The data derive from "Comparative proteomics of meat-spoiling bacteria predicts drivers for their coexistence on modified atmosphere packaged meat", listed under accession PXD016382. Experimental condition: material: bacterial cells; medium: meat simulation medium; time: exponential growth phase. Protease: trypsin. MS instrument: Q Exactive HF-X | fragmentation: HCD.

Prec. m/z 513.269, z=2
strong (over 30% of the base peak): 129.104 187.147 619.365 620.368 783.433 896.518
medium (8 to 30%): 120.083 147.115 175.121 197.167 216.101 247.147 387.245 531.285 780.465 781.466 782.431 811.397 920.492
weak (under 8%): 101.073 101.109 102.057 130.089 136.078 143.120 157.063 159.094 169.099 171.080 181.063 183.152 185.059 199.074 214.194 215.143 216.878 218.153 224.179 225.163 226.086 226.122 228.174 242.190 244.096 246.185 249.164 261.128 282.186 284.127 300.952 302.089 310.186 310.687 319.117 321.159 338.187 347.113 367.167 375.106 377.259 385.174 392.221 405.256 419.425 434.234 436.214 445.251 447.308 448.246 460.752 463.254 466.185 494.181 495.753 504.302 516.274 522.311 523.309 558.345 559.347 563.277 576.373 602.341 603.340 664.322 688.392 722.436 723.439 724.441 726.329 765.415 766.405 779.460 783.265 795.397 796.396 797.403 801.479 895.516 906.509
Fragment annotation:
m/z 147.115: y1
m/z 218.153: y2
m/z 448.246: y4
m/z 563.277: y5
m/z 664.322: y6
m/z 811.397: y7
m/z 215.143: b2
m/z 463.254: b4
m/z 129.104: y1-H2O
m/z 130.089: y1-NH3
m/z 445.251: b4-H2O
m/z 187.147: a2
m/z 101.109: imm(K)
m/z 102.057: imm(E)
m/z 120.083: imm(F)
Possible peptides:
- TIFTDTEAK | strong, 90%
Modifications: none
Calculated mass: 1024.5077 Da
Matched intensity: 29%
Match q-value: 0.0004
Order not fixed by the main ion series: T1-I2, T6-E7